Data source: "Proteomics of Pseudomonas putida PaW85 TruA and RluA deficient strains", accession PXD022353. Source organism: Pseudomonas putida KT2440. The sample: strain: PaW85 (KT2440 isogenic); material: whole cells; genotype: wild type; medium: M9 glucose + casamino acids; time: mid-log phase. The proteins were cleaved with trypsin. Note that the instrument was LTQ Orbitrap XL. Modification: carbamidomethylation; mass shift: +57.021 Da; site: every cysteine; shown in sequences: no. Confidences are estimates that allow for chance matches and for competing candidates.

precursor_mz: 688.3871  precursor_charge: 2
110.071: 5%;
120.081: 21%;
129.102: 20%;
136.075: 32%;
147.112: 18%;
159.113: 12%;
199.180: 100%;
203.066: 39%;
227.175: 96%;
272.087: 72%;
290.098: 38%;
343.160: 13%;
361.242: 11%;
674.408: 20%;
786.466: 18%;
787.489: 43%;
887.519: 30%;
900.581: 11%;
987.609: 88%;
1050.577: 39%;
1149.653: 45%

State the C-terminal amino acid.
It is lysine (K).

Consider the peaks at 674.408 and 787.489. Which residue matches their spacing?
It works out to 113.081, which fits leucine or isoleucine (L/I) (residue mass 113.084).

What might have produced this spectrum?
1) SDSVSLIDVVTLK, probability 99%

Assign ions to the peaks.
y1 at 147.112, y3 at 361.242, y6 at 674.408, y7 at 787.489, y8 at 900.581, y9 at 987.609, b2 at 203.066, b3 at 290.098, y1-18 at 129.102, b3-18 at 272.087
Probable second peptide in the scan: IIVYTGLIDQLK (2+), giving b2 at 227.175, y7 at 786.466, y8 at 887.519, y9 at 1050.577, y10 at 1149.653